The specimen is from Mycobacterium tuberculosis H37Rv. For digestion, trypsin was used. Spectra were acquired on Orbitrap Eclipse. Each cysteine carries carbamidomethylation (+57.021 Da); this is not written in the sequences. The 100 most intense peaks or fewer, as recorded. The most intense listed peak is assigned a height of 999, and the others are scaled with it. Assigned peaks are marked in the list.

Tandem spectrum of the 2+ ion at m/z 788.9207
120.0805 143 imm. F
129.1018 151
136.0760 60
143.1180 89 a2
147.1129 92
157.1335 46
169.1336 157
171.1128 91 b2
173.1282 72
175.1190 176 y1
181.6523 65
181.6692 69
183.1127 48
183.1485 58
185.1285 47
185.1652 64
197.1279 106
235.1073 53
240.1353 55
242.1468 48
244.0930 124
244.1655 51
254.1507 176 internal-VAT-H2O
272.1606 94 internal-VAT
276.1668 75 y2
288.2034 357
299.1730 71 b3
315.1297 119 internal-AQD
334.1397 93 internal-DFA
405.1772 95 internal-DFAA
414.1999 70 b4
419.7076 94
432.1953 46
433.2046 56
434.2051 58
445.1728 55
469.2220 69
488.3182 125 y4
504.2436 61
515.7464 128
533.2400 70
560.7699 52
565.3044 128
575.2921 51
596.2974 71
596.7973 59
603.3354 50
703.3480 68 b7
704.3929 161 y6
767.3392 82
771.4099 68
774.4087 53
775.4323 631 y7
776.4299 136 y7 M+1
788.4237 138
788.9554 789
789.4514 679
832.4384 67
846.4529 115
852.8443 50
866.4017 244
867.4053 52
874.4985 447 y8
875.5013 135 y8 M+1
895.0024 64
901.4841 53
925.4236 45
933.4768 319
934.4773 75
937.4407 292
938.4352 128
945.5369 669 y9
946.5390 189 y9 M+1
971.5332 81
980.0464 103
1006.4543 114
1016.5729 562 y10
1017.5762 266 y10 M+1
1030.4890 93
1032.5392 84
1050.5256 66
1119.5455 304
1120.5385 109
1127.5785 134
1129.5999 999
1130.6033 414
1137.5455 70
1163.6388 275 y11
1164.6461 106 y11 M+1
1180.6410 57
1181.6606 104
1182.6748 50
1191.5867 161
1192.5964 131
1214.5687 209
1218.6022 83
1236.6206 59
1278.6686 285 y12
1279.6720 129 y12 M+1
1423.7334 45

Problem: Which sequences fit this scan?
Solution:
1. VAQDFAAVATDLVTR (high)
Probable second peptide in the scan: LQTHGDDVALSVPVSGTWVDIR, 3+, precursor 789.08. Ions: 288.2034 -> y2, 866.4017 -> b8, 933.4768 -> y8, 937.4407 -> b9, 1050.5256 -> b10, 1129.5999 -> y10, 1236.6206 -> b12